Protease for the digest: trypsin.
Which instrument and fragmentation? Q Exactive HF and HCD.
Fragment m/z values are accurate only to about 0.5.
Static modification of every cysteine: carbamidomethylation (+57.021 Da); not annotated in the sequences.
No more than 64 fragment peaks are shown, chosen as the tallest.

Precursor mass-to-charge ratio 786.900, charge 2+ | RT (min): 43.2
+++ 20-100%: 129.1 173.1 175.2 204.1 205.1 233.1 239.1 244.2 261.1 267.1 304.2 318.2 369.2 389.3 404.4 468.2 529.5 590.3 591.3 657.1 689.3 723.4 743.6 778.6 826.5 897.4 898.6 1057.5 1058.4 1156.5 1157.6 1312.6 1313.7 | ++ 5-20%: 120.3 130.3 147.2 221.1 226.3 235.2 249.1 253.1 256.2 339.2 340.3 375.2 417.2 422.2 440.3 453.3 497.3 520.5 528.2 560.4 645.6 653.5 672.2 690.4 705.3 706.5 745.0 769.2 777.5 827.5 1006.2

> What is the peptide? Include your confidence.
{"LFGVVCAHVGETQR": "99%"}

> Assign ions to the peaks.
318.2  b3
1057.5  y9
590.3  y5
1156.5  y10
689.3  y6
261.1  b2
233.1  a2
826.5  y7
1058.4  y9 iso1
1157.6  y10 iso1
897.4  y8
175.2  y1
404.4  y3
591.3  y5 iso1
898.6  y8 iso1
657.1  y12 2+
389.3  a4
529.5  y9 2+
1312.6  y12
120.3  imm(F)
827.5  y7 iso1
417.2  b4
690.4  y6 iso1

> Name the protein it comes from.
HEAT repeat-containing protein 5A (HEATR5A, Q86XA9), residues 785 to 798.

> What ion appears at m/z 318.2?
You are looking at b3 at m/z 318.2, which corresponds to the first 3 residues (LFG), charge 1+.

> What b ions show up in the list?
b2, b3 and b4.